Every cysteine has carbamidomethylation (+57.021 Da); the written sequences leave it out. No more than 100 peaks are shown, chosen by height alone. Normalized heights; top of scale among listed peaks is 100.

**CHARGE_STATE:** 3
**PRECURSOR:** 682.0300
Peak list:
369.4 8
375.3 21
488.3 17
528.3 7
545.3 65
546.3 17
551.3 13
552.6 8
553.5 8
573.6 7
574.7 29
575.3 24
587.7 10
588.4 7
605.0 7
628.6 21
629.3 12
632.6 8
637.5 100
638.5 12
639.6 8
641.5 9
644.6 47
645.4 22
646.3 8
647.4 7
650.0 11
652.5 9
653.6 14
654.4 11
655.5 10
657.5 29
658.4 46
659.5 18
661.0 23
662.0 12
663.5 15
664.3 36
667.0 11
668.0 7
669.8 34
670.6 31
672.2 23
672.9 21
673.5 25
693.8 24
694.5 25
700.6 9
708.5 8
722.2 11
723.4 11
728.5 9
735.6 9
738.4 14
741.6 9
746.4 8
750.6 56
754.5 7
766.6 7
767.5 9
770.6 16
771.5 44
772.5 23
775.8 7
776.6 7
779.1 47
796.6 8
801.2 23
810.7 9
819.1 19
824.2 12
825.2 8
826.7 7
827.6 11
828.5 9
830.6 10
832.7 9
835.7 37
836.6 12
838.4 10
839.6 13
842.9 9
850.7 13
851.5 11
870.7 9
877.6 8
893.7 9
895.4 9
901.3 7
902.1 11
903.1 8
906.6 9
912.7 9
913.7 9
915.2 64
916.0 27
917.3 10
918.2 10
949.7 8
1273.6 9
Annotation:
m/z 375.3: y3
m/z 488.3: y4
m/z 545.3: y5
m/z 658.4: y6
m/z 771.5: y7
m/z 870.7: y8
m/z 650.0: y11++
m/z 700.6: y12++
m/z 902.1: y16++
m/z 746.4: b7
m/z 1273.6: b11
m/z 637.5: b11++
m/z 693.8: b12++
m/z 750.6: b13++
m/z 779.1: b14++
m/z 835.7: b15++
m/z 949.7: b17++
m/z 528.3: y5-NH3
m/z 754.5: y7-NH3
m/z 826.7: b15-H2O++
m/z 546.3: y5 isotope
m/z 659.5: y6 isotope
m/z 772.5: y7 isotope
ID: IQNASMTWQNVILGLNNK
Certainty: 90%
Modifications: none
Molecular formula: C89H146N26O27S
Mass error: +5.4 ppm
Bond coverage: 10 of 17
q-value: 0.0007

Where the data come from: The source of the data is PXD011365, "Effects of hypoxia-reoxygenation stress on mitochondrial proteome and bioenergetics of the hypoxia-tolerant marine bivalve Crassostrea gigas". The biological material was derived from Magallana gigas. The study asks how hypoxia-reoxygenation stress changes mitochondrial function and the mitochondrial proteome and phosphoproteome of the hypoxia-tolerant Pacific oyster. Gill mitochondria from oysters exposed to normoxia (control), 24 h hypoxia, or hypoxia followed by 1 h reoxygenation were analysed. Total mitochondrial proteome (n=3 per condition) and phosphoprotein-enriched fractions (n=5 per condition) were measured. The digest was prepared with trypsin. Fragment tolerance: 0.5 m/z.